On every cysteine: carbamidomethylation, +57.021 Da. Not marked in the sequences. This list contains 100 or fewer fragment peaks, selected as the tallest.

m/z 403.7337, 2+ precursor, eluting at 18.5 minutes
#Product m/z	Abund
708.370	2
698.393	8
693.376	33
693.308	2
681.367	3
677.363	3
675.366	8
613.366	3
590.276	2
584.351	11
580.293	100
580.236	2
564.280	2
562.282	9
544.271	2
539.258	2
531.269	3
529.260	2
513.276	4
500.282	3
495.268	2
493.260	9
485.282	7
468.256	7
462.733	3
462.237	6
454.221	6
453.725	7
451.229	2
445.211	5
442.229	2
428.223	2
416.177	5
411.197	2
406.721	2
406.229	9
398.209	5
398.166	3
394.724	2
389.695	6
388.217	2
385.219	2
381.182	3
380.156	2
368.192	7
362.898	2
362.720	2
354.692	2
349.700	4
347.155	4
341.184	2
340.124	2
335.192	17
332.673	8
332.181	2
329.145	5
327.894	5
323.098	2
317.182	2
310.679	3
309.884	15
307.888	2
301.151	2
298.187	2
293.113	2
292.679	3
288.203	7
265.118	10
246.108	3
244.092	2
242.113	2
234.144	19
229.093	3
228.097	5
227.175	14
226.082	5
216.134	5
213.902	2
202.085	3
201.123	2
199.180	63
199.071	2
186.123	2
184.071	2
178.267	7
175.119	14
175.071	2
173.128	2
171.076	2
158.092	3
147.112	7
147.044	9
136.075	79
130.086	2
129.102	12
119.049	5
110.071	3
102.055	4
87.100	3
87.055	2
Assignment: ILSSATSK, 0.99
Formula: C34H63N9O13
Monoisotopic mass: 805.4545 Da
Mass error: -2.1 ppm
Protein match: Vimentin (INA, A0A096P6G7)
Residues: 431-438
Precursor neutral mass: 805.453 Da
Fragment ions:
ion	m/z
y6	580.293
a2	199.180
y7	693.376
y2	234.144
y3	335.192
b2	227.175
y1-H2O	129.102
y5	493.260
y6-H2O	562.282
y4	406.229
y7-H2O	675.366
y1	147.112
int(SSA-H2O)	228.097
y2-H2O	216.134
int(SSAT)	347.155
int(SSA)	246.108
y1-NH3	130.086
y4-H2O	388.217
int(LS)	201.123
int(SS)	175.071
y3-H2O	317.182
int(LS-CO)	173.128

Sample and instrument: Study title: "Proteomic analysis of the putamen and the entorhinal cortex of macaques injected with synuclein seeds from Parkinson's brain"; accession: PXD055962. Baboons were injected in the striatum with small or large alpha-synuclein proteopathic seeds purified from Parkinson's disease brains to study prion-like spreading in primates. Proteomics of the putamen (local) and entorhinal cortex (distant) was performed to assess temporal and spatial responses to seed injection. The protein sample was treated with trypsin for digestion. Tandem mass spectra were obtained on Orbitrap Fusion Lumos by means of HCD fragmentation.